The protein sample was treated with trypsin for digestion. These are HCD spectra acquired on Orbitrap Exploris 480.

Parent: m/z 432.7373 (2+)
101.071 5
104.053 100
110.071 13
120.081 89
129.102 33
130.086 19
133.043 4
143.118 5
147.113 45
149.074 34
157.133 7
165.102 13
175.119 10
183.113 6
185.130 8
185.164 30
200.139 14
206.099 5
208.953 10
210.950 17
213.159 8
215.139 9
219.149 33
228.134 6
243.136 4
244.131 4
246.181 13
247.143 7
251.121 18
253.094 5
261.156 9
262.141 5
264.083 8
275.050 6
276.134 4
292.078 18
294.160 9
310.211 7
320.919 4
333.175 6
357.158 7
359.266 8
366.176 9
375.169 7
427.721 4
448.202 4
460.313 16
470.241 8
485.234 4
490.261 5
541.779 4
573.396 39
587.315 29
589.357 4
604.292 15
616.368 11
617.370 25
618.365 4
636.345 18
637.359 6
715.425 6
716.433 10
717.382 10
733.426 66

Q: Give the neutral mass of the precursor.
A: 863.460 Da, from (m/z − 1.00728) × 2.

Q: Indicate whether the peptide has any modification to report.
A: Reportable modification: yes; carbamidomethylation on C2.

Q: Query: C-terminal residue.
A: Lysine, written K.

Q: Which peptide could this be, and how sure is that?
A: MC[+57.0215]LTLVK (prob. 99%)

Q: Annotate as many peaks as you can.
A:
147.11 y1
246.18 y2
359.27 y3
460.31 y4
573.40 y5
733.43 y6
292.08 b2
129.10 y1-18
130.09 y1-17
264.08 a2
357.16 int. C[+57.0215]LT-18
375.17 int. C[+57.0215]LT
104.05 imm(M)
133.04 imm(C(cam))

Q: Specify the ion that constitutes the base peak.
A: For m/z 104.053, the assignment is imm(M): the immonium ion of methionine.

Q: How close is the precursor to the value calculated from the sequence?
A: theoretical_mz=432.7377; error=-1.0 ppm.

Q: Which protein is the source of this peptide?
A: Rhamnose periplasmic binding protein (rhaS, Q1M5X3, Rhizobium johnstonii), residues 148 to 154; number of other genes with the same peptide: 5.